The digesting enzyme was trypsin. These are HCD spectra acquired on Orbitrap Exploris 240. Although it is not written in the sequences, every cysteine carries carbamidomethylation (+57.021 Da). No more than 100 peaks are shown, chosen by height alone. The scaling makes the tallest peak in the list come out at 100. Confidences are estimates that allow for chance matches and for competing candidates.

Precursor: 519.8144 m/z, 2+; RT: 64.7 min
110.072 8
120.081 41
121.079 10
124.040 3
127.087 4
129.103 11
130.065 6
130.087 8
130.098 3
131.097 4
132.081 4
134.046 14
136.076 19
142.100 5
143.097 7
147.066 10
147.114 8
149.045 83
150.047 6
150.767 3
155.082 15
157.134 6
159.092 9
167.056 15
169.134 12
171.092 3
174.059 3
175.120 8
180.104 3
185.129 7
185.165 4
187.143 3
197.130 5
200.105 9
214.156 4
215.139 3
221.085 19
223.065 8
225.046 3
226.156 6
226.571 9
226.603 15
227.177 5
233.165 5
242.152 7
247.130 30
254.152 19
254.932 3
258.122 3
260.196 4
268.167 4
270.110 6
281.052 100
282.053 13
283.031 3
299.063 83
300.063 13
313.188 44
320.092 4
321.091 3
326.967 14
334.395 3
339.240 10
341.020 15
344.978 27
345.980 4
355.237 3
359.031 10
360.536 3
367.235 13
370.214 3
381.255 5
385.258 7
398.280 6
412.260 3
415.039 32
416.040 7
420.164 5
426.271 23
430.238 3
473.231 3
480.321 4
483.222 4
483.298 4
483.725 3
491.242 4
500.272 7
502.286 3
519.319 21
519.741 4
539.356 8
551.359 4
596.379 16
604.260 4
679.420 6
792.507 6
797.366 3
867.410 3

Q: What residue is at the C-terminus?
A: Aspartate, symbol D.

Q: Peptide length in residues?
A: A total of 10 residues.

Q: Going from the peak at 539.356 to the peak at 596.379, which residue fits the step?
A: Here the gap is 57.023, a match for glycine (G) with its residue mass of 57.021.

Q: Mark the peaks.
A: y1 +D at 134.046 | y2 +L at 247.130 | y5 +GPV at 500.272 | b2 +IA at 185.129 | b3 +Q at 313.188 | b4 +I at 426.271 | b5 +I at 539.356 | b6 +G at 596.379 | b8 +PV at 792.507 | a2 at 157.134 | a4 at 398.280

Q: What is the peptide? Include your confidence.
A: IAQIIGPVLD (confidence 0.99)

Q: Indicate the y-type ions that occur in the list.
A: y1, y2 and y5.

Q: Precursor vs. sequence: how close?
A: Theory gives m/z 519.8133; the error is then +2.1 ppm.